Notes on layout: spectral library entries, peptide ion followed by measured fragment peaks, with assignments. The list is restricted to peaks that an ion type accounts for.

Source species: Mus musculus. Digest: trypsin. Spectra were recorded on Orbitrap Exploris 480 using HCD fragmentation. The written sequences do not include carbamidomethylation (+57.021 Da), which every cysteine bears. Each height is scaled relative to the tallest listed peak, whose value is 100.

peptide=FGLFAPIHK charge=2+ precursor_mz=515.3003
110.071 = 25 imm. H
120.081 = 100 imm. F
129.102 = 18 y1-H2O
130.086 = 10 y1-NH3
143.118 = 21 int. GL-CO
147.113 = 15 y1
171.113 = 10 int. GL
177.102 = 10 a2
205.097 = 27 b2
266.161 = 14 y2-H2O
284.171 = 31 y2
318.181 = 10 b3
348.203 = 7 int. PIH
494.308 = 35 y4
565.345 = 23 y5
712.413 = 25 y6
825.490 = 5 y7
882.521 = 13 y8
ID confidence: strong